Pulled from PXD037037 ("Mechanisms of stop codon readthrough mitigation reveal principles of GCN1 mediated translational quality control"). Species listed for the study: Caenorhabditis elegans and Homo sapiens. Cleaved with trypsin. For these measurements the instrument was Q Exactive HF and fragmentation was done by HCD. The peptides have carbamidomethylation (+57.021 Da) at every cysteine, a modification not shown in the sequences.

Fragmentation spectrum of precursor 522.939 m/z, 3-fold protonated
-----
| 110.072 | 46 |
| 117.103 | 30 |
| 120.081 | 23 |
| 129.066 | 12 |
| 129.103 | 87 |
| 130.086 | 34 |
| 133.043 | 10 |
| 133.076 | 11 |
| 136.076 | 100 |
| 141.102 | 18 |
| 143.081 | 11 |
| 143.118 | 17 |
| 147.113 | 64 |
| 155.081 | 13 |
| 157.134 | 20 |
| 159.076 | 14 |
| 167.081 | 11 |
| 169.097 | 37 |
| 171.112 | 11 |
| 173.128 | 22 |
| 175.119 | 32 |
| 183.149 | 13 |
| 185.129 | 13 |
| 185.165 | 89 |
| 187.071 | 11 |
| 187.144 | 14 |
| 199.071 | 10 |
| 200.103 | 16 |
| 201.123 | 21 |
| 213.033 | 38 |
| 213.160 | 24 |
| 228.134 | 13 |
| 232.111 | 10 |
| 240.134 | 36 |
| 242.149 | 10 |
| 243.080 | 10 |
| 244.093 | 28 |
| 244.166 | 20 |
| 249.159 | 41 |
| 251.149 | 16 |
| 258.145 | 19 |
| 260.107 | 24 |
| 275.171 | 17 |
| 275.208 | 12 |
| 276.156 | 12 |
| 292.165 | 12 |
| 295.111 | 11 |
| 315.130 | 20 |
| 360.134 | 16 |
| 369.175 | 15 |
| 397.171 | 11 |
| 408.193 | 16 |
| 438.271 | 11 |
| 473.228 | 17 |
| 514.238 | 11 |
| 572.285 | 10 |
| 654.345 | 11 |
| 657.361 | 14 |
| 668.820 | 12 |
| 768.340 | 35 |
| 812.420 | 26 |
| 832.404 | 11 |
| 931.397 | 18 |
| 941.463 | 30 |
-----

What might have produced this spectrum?
LVQDAVESASEYKK (confidence 0.99)

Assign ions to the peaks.
  136.076 imm. Y
  185.165 a2
  129.103 y1-H2O
  147.113 y1
  130.086 y1-NH3
  941.463 y8
  812.420 y7
  213.160 b2
  315.130 int QDA
  668.820 y12-H2O++
  275.208 y2
  654.345 y5
  438.271 y3

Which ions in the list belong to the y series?
y1, y2, y3, y5, y7 and y8.

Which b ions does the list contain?
b2.

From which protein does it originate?
Reticulon-like protein (ret-1, G5EDI2, Caenorhabditis elegans), residues 2840 to 2853.

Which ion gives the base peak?
The signal at m/z 136.076 is annotated imm. Y: the immonium ion of tyrosine.